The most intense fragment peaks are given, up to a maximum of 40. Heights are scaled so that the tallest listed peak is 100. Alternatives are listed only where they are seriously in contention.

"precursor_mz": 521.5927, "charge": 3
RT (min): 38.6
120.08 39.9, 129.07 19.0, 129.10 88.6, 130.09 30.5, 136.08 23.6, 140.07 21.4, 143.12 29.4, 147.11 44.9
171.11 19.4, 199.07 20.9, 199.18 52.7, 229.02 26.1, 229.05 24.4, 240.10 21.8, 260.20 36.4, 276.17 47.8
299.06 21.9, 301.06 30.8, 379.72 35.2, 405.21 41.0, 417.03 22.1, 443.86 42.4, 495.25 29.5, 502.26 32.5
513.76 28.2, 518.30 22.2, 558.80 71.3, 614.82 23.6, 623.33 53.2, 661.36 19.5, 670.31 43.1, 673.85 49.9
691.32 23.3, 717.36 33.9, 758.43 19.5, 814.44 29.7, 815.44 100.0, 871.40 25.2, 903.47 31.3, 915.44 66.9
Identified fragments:
276.17 → y2 +TR
405.21 → y3 +E
518.30 → y4 +I
502.26 → y8++
558.80 → y9++ +L
623.33 → y10++ +E
673.85 → y11++ +T
717.36 → y12++ +S
614.82 → y10-NH3++
199.07 → b2-H2O
Best candidate: ESTELRAEEIETR
Estimated confidence: 0.99
Elemental formula: C63H107N19O27 | Bond coverage: 8 of 12 | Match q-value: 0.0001 | Source protein: Liprin-alpha-4 (PPFIA4, O75335) | Taxon: Homo sapiens

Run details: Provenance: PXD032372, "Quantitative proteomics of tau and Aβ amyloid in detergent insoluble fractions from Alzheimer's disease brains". Species sampled: Homo sapiens. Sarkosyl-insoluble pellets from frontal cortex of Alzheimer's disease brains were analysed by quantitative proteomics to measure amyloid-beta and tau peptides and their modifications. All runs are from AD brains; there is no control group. Sample details: material: frontal cortex; clinical group: Alzheimer's disease. Proteins were digested with trypsin. For these measurements the instrument was Orbitrap Eclipse and fragmentation was done by HCD.